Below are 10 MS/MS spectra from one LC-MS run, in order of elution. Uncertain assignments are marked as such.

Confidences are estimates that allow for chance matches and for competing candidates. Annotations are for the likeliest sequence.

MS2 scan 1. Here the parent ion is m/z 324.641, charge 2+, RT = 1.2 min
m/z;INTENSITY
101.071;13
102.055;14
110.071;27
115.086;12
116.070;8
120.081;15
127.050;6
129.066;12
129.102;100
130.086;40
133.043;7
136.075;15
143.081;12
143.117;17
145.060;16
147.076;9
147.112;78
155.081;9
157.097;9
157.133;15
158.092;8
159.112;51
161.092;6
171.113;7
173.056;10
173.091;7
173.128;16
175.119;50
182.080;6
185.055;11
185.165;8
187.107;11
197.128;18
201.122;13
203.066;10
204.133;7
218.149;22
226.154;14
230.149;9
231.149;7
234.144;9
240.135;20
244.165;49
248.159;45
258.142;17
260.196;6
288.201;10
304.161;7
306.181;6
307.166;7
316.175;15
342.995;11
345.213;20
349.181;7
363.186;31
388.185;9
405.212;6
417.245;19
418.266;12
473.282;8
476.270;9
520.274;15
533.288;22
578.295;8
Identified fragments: no assignments
Putative peptide: no confident match

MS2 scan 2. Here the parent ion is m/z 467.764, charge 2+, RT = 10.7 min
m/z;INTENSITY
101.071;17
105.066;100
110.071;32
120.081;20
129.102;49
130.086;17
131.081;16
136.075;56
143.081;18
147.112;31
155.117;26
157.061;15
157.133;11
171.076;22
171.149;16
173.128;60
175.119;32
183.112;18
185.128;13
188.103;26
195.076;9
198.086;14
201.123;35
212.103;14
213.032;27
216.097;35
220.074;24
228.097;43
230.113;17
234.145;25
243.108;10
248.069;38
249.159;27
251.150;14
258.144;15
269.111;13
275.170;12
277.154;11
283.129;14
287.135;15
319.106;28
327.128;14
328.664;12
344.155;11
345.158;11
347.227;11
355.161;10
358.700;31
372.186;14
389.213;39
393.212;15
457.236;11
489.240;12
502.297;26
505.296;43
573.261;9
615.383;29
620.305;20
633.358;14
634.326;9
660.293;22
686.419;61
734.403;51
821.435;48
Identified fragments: 129.102: y(1)-H2O, 130.086: y(1)-NH3, 131.081: a(2), 147.112: y(1), 188.103: a(3), 198.086: b(3)-H2O, 216.097: b(3), 234.145: y(2), 287.135: b(4), 347.227: y(3)
Putative peptide: TGGASLTLSK (0.75)
Probably mixed in: SC[Carbamidomethyl]ALINQK, 2+, precursor 467.25. Ions: 248.069: b(2), 275.170: y(2), 319.106: b(3), 389.213: y(3), 502.297: y(4), 615.383: y(5), 686.419: y(6)

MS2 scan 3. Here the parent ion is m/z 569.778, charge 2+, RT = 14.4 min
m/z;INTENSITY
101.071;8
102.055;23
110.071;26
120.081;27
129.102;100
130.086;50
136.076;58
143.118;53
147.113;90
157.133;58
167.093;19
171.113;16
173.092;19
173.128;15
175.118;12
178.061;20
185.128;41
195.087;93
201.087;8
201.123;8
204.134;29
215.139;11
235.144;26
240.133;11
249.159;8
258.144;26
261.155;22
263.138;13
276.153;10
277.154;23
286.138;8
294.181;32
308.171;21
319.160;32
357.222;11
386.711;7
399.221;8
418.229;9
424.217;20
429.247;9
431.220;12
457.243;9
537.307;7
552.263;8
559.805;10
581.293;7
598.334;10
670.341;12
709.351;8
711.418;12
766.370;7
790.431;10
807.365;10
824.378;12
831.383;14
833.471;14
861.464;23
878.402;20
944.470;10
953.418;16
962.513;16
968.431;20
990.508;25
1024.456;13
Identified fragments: 102.055: imm. E, 129.102: y(1)-H2O, 130.086: y(1)-NH3, 136.076: imm. Y, 147.113: y(1), 157.133: a(2), 185.128: b(2), 261.155: y(2), 286.138: int(GDI), 424.217: y(3), 537.307: y(4), 709.351: y(6), 824.378: y(7), 953.418: y(8), 1024.456: y(9)
Putative peptide: LAEDGDIYNK selected as M+1 (0.90)
Elemental formula: C49H76N12O19

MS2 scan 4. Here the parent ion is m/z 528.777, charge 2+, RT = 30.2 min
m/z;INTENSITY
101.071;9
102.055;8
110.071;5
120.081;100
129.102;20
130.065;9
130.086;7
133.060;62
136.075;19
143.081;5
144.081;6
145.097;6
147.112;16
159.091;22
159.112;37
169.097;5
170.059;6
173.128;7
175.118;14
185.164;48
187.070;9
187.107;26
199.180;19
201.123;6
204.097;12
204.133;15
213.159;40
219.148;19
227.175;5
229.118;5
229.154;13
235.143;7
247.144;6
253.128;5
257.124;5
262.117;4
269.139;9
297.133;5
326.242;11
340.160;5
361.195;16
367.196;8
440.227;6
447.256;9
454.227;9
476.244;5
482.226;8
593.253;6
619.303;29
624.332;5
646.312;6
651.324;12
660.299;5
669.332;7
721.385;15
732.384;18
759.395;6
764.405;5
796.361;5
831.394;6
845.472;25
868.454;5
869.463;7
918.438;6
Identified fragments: no assignments
Putative peptide: not identified
Part of the spectrum fits: SVFPAVSYGK, 2+, precursor 527.78. Ions: 147.112: y(1), 187.107: b(2), 204.133: y(2), 367.196: y(3), 454.227: y(4), 624.332: y(6), 721.385: y(7), 868.454: y(8)

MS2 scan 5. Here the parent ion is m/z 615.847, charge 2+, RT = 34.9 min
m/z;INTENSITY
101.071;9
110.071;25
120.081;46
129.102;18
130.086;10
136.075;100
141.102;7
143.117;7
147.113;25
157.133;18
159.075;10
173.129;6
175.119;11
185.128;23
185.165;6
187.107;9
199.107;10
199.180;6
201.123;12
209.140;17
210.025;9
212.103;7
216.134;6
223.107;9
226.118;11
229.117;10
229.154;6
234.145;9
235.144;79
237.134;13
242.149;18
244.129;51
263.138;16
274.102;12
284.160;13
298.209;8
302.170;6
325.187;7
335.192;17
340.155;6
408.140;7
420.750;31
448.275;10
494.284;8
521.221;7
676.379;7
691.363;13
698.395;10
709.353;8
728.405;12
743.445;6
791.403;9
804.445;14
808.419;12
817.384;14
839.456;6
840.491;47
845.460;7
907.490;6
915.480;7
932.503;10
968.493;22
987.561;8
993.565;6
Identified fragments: 101.071: imm. Q, 120.081: imm. F, 129.102: y(1)-H2O, 130.086: y(1)-NH3, 147.113: y(1), 216.134: a(3), 226.118: b(3)-H2O, 229.154: y(2)-NH3, 244.129: b(3), 420.750: y(7)++, 494.284: y(8)++, 743.445: y(6), 840.491: y(7), 987.561: y(8)
Putative peptide: SGVFPQLQQVK (0.70)

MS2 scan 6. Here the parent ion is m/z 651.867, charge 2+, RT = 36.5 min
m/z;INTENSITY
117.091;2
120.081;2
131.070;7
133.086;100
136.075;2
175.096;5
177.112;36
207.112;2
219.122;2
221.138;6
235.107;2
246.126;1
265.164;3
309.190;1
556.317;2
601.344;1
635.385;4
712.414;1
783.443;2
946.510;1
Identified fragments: 136.075: imm. Y, 556.317: y(5), 712.414: y(7), 783.443: y(8), 946.510: y(9)
Putative peptide: GVSLYAGVPLNGR (0.65)

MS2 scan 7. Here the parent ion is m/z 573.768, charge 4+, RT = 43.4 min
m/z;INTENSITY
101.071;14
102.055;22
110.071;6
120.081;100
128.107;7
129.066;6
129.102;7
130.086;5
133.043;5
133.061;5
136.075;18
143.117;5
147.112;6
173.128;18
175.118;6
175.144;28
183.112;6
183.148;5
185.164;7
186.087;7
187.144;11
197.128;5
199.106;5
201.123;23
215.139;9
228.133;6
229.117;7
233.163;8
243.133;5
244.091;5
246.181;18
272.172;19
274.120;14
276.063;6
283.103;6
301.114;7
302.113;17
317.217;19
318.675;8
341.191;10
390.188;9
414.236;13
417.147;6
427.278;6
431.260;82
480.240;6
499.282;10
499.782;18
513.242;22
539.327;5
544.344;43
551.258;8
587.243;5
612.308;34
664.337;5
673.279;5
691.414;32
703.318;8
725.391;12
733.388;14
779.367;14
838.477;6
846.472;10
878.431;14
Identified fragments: no assignments
Putative peptide: not identified
Part of the spectrum fits: VTLC[Carbamidomethyl]DYELIVGDHGK, 3+, precursor 573.62. Ions: 147.112: y(1), 201.123: b(2), 341.191: y(3), 513.242: y(5), 612.308: y(6), 725.391: y(7), 838.477: y(8)

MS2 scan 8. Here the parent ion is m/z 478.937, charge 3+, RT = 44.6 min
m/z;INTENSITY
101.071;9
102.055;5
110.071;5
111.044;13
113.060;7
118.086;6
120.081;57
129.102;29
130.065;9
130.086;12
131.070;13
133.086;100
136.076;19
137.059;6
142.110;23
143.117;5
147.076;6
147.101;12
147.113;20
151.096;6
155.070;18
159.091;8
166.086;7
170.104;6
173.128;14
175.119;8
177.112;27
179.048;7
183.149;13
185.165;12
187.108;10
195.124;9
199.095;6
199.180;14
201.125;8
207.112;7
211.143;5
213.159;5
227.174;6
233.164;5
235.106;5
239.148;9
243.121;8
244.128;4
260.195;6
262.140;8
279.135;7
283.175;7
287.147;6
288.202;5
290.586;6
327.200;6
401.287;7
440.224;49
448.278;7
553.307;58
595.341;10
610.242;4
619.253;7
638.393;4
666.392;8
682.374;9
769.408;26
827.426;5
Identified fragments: 120.081: imm. F, 129.102: y(1)-H2O, 130.086: y(1)-NH3, 147.113: y(1), 260.195: y(2), 440.224: b(4), 448.278: y(4), 553.307: b(5), 595.341: y(5), 638.393: a(6), 666.392: b(6), 682.374: y(6), 769.408: y(7)
Putative peptide: RPADLLSSFSTIK (0.99)
Elemental formula: C64H107N17O20

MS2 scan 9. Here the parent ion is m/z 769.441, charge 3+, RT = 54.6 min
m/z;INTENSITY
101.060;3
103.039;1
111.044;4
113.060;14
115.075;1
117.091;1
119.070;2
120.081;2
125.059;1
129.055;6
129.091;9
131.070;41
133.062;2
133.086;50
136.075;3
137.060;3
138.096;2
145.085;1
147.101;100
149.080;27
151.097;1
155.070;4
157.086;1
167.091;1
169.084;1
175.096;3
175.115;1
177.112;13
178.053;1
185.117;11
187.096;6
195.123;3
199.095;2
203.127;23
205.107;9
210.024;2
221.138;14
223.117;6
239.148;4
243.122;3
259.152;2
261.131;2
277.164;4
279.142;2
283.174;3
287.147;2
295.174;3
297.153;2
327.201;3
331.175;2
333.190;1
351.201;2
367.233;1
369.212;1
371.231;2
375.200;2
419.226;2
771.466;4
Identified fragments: no assignments
Putative peptide: none found

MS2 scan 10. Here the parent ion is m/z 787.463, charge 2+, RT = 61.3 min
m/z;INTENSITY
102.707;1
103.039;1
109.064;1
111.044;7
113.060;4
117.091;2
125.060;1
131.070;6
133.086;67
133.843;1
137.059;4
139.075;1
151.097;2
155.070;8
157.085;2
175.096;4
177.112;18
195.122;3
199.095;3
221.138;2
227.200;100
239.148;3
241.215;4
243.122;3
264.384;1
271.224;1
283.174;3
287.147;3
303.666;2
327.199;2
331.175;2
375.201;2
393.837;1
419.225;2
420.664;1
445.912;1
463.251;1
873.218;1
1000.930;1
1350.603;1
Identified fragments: no assignments
Putative peptide: no peptide assigned

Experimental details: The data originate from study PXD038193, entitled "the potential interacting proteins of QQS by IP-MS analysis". Source species: Arabidopsis thaliana. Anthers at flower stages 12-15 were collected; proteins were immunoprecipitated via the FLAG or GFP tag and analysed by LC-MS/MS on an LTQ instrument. The sample: material: anthers; time: flower stage 12-15; genotype: QQS overexpression (35S:QQS-GFP); extract: anti-GFP immunoprecipitation. The protease here was trypsin. Spectra from LTQ, fragmentation method HCD.